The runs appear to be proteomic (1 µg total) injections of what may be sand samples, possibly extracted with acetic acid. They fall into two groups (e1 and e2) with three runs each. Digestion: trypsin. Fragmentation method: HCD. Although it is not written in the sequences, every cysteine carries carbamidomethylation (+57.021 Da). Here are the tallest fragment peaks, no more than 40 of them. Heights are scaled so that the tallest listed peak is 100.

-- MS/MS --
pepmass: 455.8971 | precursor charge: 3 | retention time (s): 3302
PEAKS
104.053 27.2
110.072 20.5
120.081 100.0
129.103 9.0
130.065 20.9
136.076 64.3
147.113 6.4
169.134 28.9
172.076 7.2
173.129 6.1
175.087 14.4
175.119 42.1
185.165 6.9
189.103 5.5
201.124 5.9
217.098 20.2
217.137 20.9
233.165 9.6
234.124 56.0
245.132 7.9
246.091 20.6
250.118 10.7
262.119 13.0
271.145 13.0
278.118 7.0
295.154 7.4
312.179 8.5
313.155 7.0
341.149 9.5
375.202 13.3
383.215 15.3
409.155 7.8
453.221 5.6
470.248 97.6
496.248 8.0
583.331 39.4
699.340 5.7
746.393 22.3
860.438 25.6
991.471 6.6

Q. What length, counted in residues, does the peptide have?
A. A total of 11 residues.

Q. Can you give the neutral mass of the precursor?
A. From (m/z − 1.00728) × 3 we get 1364.669 Da.

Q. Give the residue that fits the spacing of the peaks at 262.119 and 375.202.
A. The residue mass of leucine or isoleucine (L/I) is 113.084, which matches the gap of 113.083.

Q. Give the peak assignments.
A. 120.081 -> immonium F, 470.248 -> y4, 136.076 -> immonium Y, 234.124 -> a2, 175.119 -> y1, 583.331 -> y5, 104.053 -> immonium M, 860.438 -> y7, 746.393 -> y6, 217.137 -> int LM-CO, 246.091 -> int MN, 110.072 -> immonium H, 383.215 -> y3, 375.202 -> b3, 262.119 -> b2, 312.179 -> y2, 245.132 -> int LM, 409.155 -> int MNY, 295.154 -> y2-NH3, 991.471 -> y8, 173.129 -> int LS-CO, 201.124 -> int LS, 453.221 -> y4-NH3

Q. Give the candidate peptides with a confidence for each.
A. NFLMNYLSAHR
Assignment confidence: 99%
Runners-up: none

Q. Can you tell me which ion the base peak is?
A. Peak at m/z 120.081, assigned immonium F: the immonium ion of phenylalanine.